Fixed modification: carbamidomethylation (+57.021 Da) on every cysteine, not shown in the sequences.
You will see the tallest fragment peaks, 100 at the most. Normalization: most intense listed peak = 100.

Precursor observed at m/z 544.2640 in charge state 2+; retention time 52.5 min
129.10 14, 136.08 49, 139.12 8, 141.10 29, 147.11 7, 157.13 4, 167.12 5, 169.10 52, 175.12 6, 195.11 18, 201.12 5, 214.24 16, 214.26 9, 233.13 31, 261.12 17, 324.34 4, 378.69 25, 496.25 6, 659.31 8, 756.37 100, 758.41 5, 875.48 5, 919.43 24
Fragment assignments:
ion	m/z
y6	756.37
b2	169.10
Y immonium	136.08
int. PY-CO	233.13
a2	141.10
y6 2+	378.69
y7	919.43
int. PY	261.12
y5	659.31
y4	496.25
y1	175.12
Possible identities:
* APYPYFSSR (0.99)
Monoisotopic mass: 1086.5134 Da
Error: +0.0 ppm
Matched intensity: 77%
Bond coverage: 5 of 8
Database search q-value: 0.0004
Source protein: Protein angel homolog 2 (Angel2, Q8K1C0)
Residues: 64-72
Protein's organism: Mus musculus
Observed mass: 1086.513 Da

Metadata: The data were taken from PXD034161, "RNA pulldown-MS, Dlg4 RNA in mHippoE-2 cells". This one is from Mus musculus. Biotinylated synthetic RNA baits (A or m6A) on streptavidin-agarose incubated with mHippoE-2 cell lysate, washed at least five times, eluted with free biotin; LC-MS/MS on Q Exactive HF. Experimental condition: strain: mHippoE-2; material: hippocampal cell line lysate; extract: RNA pulldown, streptavidin-agarose, biotin elution. Protease used: trypsin. Data were collected on Q Exactive HF.